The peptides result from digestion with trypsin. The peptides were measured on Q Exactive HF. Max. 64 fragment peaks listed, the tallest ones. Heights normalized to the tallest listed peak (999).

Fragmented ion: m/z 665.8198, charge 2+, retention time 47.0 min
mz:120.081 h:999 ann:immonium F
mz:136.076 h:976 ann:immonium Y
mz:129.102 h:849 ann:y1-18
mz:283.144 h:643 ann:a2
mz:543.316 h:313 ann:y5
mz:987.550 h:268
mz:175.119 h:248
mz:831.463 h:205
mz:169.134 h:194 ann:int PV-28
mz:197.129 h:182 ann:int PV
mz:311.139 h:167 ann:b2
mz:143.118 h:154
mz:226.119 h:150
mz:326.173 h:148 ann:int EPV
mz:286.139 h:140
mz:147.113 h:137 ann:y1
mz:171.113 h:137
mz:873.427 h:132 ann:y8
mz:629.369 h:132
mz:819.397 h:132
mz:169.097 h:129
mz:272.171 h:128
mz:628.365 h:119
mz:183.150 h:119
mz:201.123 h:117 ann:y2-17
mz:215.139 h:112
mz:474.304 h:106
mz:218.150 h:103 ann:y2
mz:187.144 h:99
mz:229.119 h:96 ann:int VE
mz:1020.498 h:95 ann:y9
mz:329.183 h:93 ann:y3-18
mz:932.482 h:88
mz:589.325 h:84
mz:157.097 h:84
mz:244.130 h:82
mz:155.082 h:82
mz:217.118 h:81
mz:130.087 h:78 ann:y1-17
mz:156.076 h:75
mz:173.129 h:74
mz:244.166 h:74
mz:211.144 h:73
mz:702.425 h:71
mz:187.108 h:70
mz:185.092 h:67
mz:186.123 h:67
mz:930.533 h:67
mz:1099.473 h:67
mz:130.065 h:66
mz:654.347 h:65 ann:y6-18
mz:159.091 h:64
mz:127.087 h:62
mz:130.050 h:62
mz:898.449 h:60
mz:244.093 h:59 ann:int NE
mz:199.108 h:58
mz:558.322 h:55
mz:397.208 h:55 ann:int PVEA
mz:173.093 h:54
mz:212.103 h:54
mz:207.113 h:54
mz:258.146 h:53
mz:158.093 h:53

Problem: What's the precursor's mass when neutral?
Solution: 1329.625 Da, obtained as 2 × (m/z − 1.00728).

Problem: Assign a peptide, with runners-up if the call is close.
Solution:
- FYFSNEPVEAK	secure, 99%